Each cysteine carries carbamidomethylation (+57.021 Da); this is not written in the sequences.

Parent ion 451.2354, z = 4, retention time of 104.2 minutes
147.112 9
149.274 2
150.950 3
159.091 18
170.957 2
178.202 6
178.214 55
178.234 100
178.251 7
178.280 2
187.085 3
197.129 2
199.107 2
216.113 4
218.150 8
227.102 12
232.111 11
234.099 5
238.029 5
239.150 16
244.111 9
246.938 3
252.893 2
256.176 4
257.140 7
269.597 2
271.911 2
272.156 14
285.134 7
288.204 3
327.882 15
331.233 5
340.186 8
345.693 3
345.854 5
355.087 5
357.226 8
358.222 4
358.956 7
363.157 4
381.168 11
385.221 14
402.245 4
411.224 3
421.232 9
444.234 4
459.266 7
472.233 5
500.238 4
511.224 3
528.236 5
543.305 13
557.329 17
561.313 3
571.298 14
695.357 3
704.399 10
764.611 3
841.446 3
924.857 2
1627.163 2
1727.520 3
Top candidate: VREWFGWHFPELAK
Chance of being right: 99%
Other contenders: n/a
Modifications: none | Theoretical neutral mass: 1800.9100 Da | Precursor error: +1.4 ppm | Intensity explained: 33% | Bond coverage: 9 of 13
Peaks accounted for: 147.112: y1; 159.091: immonium W; 218.150: y2; 239.150: b2-NH3; 256.176: b2; 331.233: y3; 340.186: PEL internal; 357.226: a3; 381.168: GWH internal; 385.221: b3; 411.224: PELA internal; 421.232: y7 2+; 472.233: b7-H2O 2+; 528.236: FGWH internal; 543.305: a4; 557.329: y5; 571.298: b4; 704.399: y6

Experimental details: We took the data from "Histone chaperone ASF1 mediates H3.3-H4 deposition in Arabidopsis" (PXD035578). Sample origin: Arabidopsis thaliana. Recorded for this sample: strain: Col-0; method: IP-MS, 140 min gradient, Orbitrap. The proteins had been digested by trypsin. Fragmentation | HCD.